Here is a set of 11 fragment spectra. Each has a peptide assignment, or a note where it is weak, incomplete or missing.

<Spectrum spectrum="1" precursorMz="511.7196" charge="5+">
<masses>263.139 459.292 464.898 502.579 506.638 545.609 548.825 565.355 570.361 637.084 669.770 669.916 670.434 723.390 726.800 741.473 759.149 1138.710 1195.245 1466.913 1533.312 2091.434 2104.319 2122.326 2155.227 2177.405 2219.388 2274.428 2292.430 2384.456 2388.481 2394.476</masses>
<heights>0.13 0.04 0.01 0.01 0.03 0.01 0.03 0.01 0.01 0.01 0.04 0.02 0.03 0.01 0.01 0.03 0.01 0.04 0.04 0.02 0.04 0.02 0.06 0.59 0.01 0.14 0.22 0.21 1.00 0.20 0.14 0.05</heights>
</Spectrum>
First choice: AVGKNKRLTKGGKKGAKKKVVDPF, very likely
Calculated monoisotopic mass: 2553.5595 Da
Precursor error: +0.8 ppm
Bonds covered: 6 of 23
Ions assigned:
263.139  y2
669.916  b13++
1195.245  b23++
1466.913  b14
2177.405  b21
2274.428  b22-H2O
2292.430  b22
2384.456  y22

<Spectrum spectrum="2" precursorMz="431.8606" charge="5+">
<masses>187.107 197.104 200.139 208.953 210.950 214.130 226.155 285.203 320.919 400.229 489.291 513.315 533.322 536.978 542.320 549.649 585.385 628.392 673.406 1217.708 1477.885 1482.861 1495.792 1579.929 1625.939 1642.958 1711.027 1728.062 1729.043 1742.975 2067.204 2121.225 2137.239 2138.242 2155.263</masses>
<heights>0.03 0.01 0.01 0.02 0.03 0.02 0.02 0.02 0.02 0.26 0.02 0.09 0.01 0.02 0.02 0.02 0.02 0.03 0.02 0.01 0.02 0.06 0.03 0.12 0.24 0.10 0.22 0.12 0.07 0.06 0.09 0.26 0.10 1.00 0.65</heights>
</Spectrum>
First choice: KRKPYHKKRKYELGRPA, very likely
Calculated monoisotopic mass: 2154.2650 Da
Precursor error: +0.7 ppm
Bonds covered: 7 of 16
Ions assigned:
187.107  y2
285.203  b2
400.229  y4
513.315  y5
673.406  b5
1217.708  y10
1482.861  y12
1625.939  b12-NH3
1642.958  b12
1742.975  y14
2155.263  precursor

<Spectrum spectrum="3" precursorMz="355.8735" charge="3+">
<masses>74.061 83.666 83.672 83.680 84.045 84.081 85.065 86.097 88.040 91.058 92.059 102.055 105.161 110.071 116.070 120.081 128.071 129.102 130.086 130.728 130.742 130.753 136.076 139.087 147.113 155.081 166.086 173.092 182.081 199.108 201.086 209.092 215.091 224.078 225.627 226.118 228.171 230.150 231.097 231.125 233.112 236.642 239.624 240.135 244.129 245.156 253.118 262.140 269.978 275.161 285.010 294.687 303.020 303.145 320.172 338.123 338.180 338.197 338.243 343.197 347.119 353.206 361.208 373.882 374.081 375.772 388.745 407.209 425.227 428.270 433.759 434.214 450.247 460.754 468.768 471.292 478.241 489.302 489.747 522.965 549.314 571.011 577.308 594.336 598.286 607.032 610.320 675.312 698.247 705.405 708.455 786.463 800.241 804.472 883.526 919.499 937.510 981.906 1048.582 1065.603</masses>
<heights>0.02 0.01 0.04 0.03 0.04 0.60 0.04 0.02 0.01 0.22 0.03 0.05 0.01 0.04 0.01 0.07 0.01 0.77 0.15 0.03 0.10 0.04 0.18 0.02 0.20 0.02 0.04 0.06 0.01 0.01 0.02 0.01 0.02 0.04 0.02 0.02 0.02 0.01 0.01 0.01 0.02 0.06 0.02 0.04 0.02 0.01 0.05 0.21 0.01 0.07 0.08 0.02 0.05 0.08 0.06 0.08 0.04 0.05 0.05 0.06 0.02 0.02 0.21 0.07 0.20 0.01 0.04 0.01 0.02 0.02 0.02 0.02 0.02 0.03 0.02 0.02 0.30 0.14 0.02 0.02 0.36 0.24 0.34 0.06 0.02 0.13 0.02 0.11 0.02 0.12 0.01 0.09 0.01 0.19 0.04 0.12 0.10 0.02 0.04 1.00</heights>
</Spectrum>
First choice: YRTGVKVDK, near certain
Calculated monoisotopic mass: 1064.5978 Da
Precursor error: +0.8 ppm
Bonds covered: 6 of 8
Ions assigned:
74.061  y1++
84.081  immonium K-NH3
88.040  immonium D
129.102  y1-H2O
130.086  y1-NH3
136.076  immonium Y
147.113  y1
236.642  y4-NH3++
239.624  b4++
244.129  y2-H2O
245.156  y4++
262.140  y2
294.687  y5++
303.145  b2-NH3
320.172  b2
343.197  y3-H2O
353.206  b6++
361.208  y3
450.247  a4
471.292  y4-H2O
478.241  b4
489.302  y4
549.314  a5
577.308  b5
705.405  b6
786.463  b7-H2O
804.472  b7
919.499  b8
1065.603  precursor

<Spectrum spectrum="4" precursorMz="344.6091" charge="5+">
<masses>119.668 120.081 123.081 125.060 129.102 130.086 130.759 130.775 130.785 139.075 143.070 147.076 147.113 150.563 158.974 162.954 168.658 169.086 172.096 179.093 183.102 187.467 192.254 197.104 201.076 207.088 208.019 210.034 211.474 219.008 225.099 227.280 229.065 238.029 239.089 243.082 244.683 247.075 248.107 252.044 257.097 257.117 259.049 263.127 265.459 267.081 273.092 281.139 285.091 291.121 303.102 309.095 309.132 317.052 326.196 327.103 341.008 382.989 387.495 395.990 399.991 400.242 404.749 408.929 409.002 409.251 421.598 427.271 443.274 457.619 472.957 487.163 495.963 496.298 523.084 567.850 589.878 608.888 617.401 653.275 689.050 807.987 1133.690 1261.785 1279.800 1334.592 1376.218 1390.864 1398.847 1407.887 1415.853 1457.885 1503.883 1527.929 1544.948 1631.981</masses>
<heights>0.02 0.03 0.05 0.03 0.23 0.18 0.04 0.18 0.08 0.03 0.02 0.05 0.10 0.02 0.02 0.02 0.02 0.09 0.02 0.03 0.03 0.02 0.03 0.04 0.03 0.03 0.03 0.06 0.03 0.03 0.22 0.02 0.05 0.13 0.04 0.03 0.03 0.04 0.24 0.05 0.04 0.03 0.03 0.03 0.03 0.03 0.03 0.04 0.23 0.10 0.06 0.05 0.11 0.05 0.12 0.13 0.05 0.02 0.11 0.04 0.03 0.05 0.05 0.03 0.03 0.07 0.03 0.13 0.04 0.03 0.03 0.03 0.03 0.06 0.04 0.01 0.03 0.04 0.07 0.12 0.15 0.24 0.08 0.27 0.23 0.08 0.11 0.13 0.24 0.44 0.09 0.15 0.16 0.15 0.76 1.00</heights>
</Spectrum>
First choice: SSHKTFRIKRFLAK, very likely
Calculated monoisotopic mass: 1718.0104 Da
Precursor error: -0.7 ppm
Bonds covered: 6 of 13
Ions assigned:
120.081  immonium F
129.102  y1-H2O
130.086  y1-NH3
147.076  a2
147.113  y1
197.104  SH-CO internal
207.088  SH-H2O internal
225.099  SH internal
341.008  precursor-H2O^5
427.271  y10+++
589.878  y9++
807.987  y13-NH3++
1261.785  y10-H2O
1279.800  y10
1390.864  y11-NH3
1407.887  y11
1527.929  y12-NH3
1544.948  y12
1631.981  y13

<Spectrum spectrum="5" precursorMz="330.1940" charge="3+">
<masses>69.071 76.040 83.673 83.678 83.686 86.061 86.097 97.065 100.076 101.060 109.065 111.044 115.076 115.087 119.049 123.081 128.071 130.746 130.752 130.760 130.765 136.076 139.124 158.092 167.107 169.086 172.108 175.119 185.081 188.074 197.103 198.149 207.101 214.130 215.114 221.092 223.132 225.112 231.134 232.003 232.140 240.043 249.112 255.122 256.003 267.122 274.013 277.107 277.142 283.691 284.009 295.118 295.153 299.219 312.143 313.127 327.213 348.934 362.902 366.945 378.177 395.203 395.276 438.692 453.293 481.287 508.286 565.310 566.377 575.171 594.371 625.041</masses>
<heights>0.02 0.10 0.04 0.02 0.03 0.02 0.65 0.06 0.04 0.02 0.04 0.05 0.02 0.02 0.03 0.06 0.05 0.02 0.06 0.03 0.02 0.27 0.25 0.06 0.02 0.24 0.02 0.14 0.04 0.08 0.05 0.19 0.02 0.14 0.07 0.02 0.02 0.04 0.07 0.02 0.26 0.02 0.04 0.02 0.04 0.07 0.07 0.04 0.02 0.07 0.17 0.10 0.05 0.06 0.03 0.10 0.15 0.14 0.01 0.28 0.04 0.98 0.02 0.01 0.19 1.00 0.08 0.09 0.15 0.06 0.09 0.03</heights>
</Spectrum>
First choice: GRIPGIYGR, near certain
Calculated monoisotopic mass: 987.5614 Da
Precursor error: -1.2 ppm
Bonds covered: 7 of 8
Ions assigned:
86.097  immonium L/I
136.076  immonium Y
158.092  y1-NH3
175.119  y1
197.103  b2-NH3
214.130  b2
215.114  y2-NH3
221.092  YG internal
232.140  y2
299.219  a3
327.213  b3
378.177  y3-NH3
395.203  y3
453.293  a5
481.287  b5
508.286  y4
565.310  y5
566.377  a6
594.371  b6

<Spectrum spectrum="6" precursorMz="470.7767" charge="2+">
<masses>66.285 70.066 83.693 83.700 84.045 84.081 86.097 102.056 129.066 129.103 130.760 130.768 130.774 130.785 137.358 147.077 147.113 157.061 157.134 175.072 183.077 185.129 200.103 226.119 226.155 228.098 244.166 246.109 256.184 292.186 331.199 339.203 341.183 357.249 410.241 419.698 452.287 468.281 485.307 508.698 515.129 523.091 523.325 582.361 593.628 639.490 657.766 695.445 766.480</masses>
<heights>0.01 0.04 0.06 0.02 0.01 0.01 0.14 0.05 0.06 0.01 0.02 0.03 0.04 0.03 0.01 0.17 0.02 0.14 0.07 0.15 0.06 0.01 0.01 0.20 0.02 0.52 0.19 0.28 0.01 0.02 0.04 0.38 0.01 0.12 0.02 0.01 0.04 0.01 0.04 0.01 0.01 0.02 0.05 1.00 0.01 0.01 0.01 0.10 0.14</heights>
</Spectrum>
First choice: SSALLSHLL, very likely
Calculated monoisotopic mass: 939.5389 Da
Precursor error: -0.1 ppm
Bonds covered: 3 of 8
Ions assigned:
86.097  immonium L/I
147.077  a2
157.061  b2-H2O
157.134  AL-CO internal
175.072  b2
185.129  AL internal
228.098  b3-H2O
246.109  b3
341.183  b4-H2O
582.361  y5
695.445  y6
766.480  y7

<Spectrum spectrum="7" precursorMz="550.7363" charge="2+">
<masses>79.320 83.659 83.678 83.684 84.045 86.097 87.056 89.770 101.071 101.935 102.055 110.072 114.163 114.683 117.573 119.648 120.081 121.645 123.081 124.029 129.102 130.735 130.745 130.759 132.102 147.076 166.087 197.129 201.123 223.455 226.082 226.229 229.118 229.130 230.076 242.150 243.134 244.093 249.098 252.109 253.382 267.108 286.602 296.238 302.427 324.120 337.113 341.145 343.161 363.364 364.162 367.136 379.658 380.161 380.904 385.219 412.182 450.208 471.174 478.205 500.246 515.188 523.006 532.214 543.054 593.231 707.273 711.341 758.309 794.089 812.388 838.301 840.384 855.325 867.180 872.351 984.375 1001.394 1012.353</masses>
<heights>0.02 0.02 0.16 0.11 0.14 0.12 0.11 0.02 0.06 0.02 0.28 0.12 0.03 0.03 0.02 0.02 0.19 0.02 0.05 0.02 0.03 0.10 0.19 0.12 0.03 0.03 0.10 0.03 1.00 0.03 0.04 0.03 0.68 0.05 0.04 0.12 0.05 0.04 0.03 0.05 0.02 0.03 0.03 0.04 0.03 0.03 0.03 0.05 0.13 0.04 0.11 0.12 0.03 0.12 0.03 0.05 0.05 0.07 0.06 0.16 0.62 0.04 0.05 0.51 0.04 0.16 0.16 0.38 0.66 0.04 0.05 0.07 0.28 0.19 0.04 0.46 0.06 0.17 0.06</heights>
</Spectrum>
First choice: VENPEHNDF, near certain
Calculated monoisotopic mass: 1099.4571 Da
Precursor error: +0.9 ppm
Bonds covered: 5 of 8
Ions assigned:
84.045  immonium E-H2O
87.056  immonium N
102.055  immonium E
110.072  immonium H
120.081  immonium F
166.087  y1
201.123  a2
226.082  EN-H2O internal
229.118  b2
230.076  ND internal
244.093  EN internal
249.098  EH-H2O internal
252.109  HN internal
267.108  EH internal
341.145  ENP internal
343.161  b3
364.162  PEH internal
367.136  HND internal
379.658  y6++
478.205  NPEH internal
515.188  y4-NH3
532.214  y4
593.231  PEHND internal
758.309  y6
855.325  y7-NH3
872.351  y7
984.375  y8-NH3
1001.394  y8

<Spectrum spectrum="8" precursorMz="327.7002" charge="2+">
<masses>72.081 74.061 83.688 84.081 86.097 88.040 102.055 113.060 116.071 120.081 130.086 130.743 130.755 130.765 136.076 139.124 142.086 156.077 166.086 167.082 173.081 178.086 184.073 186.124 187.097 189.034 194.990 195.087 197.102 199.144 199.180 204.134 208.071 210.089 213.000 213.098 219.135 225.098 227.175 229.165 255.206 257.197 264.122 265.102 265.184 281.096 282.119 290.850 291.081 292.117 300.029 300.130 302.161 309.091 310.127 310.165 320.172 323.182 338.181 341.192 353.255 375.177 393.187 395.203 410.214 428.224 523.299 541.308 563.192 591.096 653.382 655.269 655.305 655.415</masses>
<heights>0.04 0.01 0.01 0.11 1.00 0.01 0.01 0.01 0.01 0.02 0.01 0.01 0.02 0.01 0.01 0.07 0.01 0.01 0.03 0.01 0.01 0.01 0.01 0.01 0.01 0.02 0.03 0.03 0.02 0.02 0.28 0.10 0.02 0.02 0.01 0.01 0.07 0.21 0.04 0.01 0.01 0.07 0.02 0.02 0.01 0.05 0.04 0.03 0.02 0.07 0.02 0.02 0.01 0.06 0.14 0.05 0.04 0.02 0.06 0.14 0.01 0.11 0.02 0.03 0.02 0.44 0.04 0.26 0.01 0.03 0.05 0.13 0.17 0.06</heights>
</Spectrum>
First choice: LLGGAGPA-[Amidated], likely
Ions assigned:
86.097  immonium L/I
186.124  y2
199.180  a2
227.175  b2
428.224  y6
541.308  y7

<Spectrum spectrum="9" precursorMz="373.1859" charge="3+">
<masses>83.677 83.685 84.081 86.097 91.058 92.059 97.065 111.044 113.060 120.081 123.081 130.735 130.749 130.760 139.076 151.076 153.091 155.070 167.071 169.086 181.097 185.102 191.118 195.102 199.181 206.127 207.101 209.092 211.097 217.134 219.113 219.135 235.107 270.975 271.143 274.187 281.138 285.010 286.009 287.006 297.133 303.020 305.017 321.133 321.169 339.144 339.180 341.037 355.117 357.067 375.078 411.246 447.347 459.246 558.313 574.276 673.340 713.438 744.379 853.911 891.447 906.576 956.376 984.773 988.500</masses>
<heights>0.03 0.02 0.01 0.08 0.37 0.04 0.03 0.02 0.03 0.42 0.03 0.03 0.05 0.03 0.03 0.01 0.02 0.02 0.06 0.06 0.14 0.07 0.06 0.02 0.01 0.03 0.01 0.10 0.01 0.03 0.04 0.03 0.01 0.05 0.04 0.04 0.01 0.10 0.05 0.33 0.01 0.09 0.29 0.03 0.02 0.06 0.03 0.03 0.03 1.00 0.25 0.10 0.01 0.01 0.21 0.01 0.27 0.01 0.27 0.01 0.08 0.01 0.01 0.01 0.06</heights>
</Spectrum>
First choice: EPFADFHRV, near certain
Calculated monoisotopic mass: 1116.5352 Da
Precursor error: +0.6 ppm
Bonds covered: 7 of 8
Ions assigned:
120.081  immonium F
206.127  y3++
209.092  b2-H2O
274.187  y2
411.246  y3
558.313  y4
673.340  y5
744.379  y6
891.447  y7
988.500  y8

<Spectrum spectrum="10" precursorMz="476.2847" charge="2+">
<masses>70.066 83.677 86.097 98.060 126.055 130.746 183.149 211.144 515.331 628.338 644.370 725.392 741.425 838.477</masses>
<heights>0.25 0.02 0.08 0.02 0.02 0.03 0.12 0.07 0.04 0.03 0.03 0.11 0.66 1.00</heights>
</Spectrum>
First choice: IPPEVQRI, near certain
Calculated monoisotopic mass: 950.5549 Da
Precursor error: -0.1 ppm
Bonds covered: 4 of 7
Ions assigned:
70.066  immonium P
86.097  immonium L/I
183.149  a2
211.144  b2
515.331  y4
644.370  y5
741.425  y6
838.477  y7

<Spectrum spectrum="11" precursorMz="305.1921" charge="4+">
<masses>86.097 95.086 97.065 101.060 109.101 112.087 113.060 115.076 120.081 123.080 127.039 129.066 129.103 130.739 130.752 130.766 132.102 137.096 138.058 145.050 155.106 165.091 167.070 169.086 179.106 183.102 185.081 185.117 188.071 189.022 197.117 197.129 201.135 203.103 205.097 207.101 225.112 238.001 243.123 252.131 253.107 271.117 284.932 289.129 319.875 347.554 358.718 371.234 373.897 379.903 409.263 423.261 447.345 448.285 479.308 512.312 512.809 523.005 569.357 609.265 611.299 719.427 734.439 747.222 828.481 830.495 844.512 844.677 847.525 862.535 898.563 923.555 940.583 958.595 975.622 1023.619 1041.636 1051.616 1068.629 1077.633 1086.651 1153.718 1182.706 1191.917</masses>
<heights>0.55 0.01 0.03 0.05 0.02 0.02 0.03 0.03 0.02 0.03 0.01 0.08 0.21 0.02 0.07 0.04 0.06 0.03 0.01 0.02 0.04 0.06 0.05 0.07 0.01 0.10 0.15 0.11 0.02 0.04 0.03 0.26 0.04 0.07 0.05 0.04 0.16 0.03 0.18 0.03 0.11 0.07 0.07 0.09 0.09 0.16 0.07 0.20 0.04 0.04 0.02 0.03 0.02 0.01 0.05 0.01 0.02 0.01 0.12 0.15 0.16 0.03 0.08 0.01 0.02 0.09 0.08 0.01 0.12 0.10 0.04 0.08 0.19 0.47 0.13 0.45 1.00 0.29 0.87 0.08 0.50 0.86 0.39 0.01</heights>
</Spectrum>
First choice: EIKKRFRQL, very likely
Calculated monoisotopic mass: 1216.7404 Da
Precursor error: -0.9 ppm
Bonds covered: 5 of 8
Ions assigned:
86.097  immonium L/I
112.087  immonium R-NH3
120.081  immonium F
132.102  y1
371.234  b3
719.427  y5
830.495  y6-NH3
847.525  y6
940.583  b7-H2O
958.595  b7
975.622  y7
1086.651  b8

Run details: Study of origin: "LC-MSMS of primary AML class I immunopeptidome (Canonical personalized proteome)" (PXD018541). Sampled organism(s): Homo sapiens. No protease was used to prepare these peptides. Source instrument: Q Exactive HF.